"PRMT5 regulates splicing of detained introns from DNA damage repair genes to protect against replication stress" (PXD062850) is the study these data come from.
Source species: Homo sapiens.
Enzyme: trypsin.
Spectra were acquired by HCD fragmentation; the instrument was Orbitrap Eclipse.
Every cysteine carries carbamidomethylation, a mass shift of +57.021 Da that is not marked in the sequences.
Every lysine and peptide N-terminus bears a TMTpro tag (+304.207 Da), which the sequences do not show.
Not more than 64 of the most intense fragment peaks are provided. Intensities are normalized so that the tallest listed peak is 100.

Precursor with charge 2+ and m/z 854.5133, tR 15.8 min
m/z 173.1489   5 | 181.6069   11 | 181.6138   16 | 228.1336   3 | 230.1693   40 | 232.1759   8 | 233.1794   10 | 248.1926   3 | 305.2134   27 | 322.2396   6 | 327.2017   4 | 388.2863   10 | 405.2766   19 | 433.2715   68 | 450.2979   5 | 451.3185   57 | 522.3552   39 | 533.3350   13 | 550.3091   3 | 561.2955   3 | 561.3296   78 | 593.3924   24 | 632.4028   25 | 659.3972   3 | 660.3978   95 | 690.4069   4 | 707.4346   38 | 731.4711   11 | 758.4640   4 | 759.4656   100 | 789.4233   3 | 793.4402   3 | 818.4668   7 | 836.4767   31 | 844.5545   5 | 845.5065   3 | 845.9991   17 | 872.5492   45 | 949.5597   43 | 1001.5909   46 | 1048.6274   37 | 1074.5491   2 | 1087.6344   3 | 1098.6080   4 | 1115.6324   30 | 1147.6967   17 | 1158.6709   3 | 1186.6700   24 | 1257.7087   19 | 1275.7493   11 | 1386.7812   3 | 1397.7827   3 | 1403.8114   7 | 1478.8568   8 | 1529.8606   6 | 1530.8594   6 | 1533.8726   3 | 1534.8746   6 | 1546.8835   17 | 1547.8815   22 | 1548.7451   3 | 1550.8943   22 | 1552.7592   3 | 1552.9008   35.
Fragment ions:
y1 451.32
y2 522.36
y3 593.39
y4 707.43
y5 836.48
y6 949.56
y7 1048.63
y8 1147.70
y9 1275.75
b1 433.27
b2 561.33
b3 660.40
b4 759.47
b5 872.55
b6 1001.59
b7 1115.63
b8 1186.67
b9 1257.71
y4-NH3 690.41
y5-H2O 818.47
b7-NH3 1098.61
a1 405.28
a2 533.34
a3 632.40
a4 731.47
a5 844.55
a7 1087.63
a8 1158.67
parent-H2O++ 845.51
parent-NH3++ 846.00
int QV 228.13
int QVV 327.20
whole tag 305.21
Rank 1: QQVVLENAAK
How sure: 0.99
PTMs: only the fixed ones
Formula: C63[13C]14H132N16[15N]4O22
Monoisotopic mass: 1707.0176 Da
Intensity explained: 77%
Protein match: Exosome complex component 10 (EXOSC10, Q01780)
Protein positions: 769-778
Precursor neutral mass: 1707.012 Da